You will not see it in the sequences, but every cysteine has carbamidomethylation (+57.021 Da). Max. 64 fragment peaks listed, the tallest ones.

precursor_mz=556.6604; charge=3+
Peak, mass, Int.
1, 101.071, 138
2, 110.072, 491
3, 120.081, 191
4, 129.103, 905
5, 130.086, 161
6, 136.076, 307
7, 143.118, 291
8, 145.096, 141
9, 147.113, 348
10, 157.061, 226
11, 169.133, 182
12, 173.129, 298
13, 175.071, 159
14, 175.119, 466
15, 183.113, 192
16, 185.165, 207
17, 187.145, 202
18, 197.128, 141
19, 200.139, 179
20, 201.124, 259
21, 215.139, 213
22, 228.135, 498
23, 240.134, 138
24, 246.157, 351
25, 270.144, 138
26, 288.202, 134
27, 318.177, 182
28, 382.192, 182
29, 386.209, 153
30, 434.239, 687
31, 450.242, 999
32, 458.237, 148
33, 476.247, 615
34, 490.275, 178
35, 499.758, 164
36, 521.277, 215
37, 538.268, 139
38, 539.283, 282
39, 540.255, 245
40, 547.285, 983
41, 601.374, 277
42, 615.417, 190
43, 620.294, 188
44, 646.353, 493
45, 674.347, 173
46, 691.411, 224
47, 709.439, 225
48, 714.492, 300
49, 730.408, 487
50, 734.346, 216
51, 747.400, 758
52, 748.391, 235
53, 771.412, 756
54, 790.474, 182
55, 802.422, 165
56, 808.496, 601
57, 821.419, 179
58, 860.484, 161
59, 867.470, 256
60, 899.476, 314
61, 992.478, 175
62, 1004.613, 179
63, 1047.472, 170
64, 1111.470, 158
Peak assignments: 147.113 -> y1, 318.177 -> y3, 476.247 -> y5, 547.285 -> y6, 646.353 -> y7, 747.400 -> y8, 860.484 -> y9, 215.139 -> b2, 808.496 -> b8, 129.103 -> y1-H2O, 130.086 -> y1-NH3, 458.237 -> y5-H2O, 197.128 -> b2-H2O, 691.411 -> b7-H2O, 1004.613 -> b10-H2O, 187.145 -> a2, 228.135 -> int(VAG), 270.144 -> int(APT)
Possible identities:
#1 LTKPAPTVITVAGTNGK (0.99)
Chemical formula: C74H130N20O23 | Calculated mass: 1666.9618 Da | Error: -1.4 ppm | Bonds covered: 8 of 16 | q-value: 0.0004 | Taxon: Vibrio cholerae | Observed mass: 1666.959 Da

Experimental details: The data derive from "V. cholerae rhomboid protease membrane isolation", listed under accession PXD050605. The sample was obtained from Vibrio cholerae O1 biovar El Tor str. N16961. Cells lysed by French Press, membranes pelleted by ultracentrifugation, SDS-PAGE gel cut into 10 bands, in-gel trypsin digestion, nanoLC-MS/MS on Orbitrap Fusion Lumos, data-dependent acquisition. The sample: strain: N16961; material: membrane fraction; fraction: gel band 10. The digesting enzyme was trypsin. Data acquired on Orbitrap Fusion Lumos.